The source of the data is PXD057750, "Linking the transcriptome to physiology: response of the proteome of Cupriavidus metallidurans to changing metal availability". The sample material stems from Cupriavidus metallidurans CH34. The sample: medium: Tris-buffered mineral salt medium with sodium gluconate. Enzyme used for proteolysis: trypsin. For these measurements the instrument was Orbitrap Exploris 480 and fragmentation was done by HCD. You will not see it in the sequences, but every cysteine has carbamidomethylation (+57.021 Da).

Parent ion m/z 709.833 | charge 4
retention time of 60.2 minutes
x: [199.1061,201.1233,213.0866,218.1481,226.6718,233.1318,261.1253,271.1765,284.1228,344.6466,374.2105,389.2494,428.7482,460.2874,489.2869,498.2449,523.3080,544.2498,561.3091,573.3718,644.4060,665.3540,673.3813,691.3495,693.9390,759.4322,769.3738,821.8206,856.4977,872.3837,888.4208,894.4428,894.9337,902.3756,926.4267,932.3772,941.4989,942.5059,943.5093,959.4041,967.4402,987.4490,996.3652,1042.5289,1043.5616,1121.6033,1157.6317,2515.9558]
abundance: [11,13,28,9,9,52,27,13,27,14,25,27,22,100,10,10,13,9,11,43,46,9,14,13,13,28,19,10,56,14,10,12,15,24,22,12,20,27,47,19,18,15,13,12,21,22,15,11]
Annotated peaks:
y2-NH3	271.1765
PEG internal	284.1228
y3	389.2494
y8++	428.7482
y4	460.2874
b5	544.2498
y5	573.3718
y6	644.4060
y7	759.4322
y8	856.4977
y17++	926.4267
b9-H2O	967.4402
Rank 1: LPEGM[+15.9949]KEPSPPM[+15.9949]GHEDTDPDAIATIR
How sure: 0.90
Modifications: oxidation on M5 and oxidation on M12
Molecular formula: C119H190N32O44S2
Theoretical neutral mass: 2835.3055 Da
Explained intensity: 40%
Cleavages seen: 8 of 25
Protein: Ribosomal silencing factor RsfS (rsfS, Q1LQA9)
Species: Cupriavidus metallidurans
Measured neutral mass: 2835.303 Da
Residues the ladder does not order: L1-M5, K6-S9, P10-D18, T24-R26